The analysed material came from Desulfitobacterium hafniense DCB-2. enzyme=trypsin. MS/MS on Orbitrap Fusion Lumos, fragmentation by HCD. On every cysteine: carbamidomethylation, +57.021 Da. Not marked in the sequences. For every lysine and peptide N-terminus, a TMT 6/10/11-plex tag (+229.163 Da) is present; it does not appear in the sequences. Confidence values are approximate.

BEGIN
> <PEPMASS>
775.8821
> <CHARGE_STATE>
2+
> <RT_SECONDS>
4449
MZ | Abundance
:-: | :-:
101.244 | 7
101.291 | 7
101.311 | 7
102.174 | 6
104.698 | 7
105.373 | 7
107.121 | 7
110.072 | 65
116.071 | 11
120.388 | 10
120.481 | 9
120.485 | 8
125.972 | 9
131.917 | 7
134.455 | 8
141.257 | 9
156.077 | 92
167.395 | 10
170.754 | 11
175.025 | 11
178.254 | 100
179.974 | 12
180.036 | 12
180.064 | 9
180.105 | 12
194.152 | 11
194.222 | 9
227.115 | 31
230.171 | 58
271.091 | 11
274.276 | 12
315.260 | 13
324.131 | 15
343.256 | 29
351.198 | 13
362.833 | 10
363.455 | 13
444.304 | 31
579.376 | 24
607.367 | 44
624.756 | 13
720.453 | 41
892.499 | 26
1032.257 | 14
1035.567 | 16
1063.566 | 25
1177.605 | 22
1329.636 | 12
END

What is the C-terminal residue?
Histidine, i.e. H.

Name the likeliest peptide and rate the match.
LTYIGDGNNM[Oxidation]AH
Certainty: 99%

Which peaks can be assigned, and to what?
110.072: Imm-H
156.077: y1
227.115: y2
230.171: whole tag
315.260: a1
343.256: b1
444.304: b2
579.376: a3
607.367: b3
720.453: b4
892.499: b6
1035.567: a8
1063.566: b8
1177.605: b9

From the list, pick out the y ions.
y1 and y2.

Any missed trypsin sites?
None present.

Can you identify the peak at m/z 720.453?
m/z: 720.453 | Ion: b4 | Description: the first 4 residues (LTYI), charge 1+

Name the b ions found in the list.
b1, b2, b3, b4, b6, b8 and b9.